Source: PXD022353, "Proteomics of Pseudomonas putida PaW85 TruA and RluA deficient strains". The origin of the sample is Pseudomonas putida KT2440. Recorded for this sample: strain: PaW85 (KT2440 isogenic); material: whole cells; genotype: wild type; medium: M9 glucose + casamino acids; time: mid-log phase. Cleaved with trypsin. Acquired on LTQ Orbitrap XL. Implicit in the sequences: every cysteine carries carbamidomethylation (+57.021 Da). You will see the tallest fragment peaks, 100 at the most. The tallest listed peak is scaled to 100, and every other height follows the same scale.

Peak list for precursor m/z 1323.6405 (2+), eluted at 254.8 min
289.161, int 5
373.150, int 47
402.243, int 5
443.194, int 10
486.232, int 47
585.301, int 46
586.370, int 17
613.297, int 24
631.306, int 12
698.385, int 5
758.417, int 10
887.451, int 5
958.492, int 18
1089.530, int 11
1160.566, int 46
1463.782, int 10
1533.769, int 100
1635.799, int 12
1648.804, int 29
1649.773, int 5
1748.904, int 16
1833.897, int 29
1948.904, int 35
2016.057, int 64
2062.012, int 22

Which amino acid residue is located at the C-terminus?
Arginine, i.e. R.

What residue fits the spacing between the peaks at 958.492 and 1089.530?
It works out to 131.038, which fits methionine (M) (residue mass 131.040).

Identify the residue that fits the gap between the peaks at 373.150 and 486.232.
It works out to 113.082, which fits leucine or isoleucine (L/I) (residue mass 113.084).

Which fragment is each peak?
289.161 y2+ +NR, 402.243 y3+ +L, 586.370 y5+ +AI, 758.417 y7+ +GD, 887.451 y8+ +E, 958.492 y9+ +A, 1089.530 y10+ +M, 1160.566 y11+ +A, 1533.769 y14+ +PYI, 1648.804 y15+ +D, 1833.897 y17+ +GQ, 1948.904 y18+ +D, 2062.012 y19+ +L, 373.150 b3+ +ADW, 486.232 b4+ +L, 585.301 b5+ +V, 698.385 b6+ +L

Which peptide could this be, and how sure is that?
ADWLVLDGQDPYIAMAEGDAILNR (99%)